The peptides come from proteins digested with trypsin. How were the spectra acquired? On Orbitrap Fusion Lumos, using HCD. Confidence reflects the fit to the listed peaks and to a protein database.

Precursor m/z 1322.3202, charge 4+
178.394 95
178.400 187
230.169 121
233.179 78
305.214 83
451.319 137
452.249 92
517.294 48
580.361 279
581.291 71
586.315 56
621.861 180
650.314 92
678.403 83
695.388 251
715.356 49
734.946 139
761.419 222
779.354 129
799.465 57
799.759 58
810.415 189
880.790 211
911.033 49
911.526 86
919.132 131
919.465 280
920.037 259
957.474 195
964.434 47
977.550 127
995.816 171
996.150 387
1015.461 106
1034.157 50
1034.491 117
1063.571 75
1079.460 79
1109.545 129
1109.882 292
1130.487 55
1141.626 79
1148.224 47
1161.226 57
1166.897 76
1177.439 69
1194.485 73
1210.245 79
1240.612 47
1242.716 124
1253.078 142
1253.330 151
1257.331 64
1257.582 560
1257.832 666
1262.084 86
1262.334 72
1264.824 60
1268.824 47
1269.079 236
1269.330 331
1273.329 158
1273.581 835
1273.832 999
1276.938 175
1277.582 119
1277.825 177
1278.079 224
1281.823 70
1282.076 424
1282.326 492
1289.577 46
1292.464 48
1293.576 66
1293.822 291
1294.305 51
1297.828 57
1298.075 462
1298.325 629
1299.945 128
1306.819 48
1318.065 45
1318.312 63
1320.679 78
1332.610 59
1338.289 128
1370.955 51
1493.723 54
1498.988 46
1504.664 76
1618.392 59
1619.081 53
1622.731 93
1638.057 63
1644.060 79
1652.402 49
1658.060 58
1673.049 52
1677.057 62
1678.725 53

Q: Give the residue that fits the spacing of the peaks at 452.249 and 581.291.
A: That is a gap of 129.042, so it matches glutamate (E) (residue mass 129.043).

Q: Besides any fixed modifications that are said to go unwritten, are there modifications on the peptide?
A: Yes, specifically a TMTpro tag on the N-terminus, oxidation on M1, phosphorylation on S3, phosphorylation on S10, a TMTpro tag on K34 and a TMTpro tag on K38.

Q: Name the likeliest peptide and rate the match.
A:
1. [TMTpro]-M[Oxidation]ES[Phospho]EGGADDS[Phospho]AEEGDLLDDDDNEDRGDDQLELIK[TMTpro]DDEK[TMTpro] | 0.99

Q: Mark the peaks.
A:
305.214: whole tag
451.319: y1
452.249: b1
517.294: b2-CH4SO
580.361: y2
581.291: b2
621.861: y5++
650.314: b3-H3PO4
678.403: y6++
695.388: y3
734.946: y7++
761.419: y14+++
779.354: b4-H3PO4
799.465: y8++
799.759: y15+++
810.415: y4
880.790: y17+++
911.033: y10-H2O++
911.526: y10-NH3++
919.132: y18+++
919.465: y18+++ M+1
920.037: y10++
957.474: y19+++
964.434: b7-H3PO4
977.550: y11++
995.816: y20+++
996.150: y20+++ M+1
1034.157: y21+++
1034.491: y21+++ M+1
1063.571: y13++
1079.460: b8-H3PO4
1109.545: y23+++
1109.882: y23+++ M+1
1141.626: y14++
1166.897: y25+++
1177.439: b8
1194.485: b9-H3PO4
1242.716: y5
1292.464: b9
1297.828: precursor-H3PO4++++
1318.065: precursor-NH3++++
1318.312: precursor-NH3++++ M+1
1320.679: y17++

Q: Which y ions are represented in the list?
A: y1, y2, y3, y4, y5, y6, y7, y8, y10, y11, y13, y14, y15, y17, y18, y19, y20, y21, y23 and y25.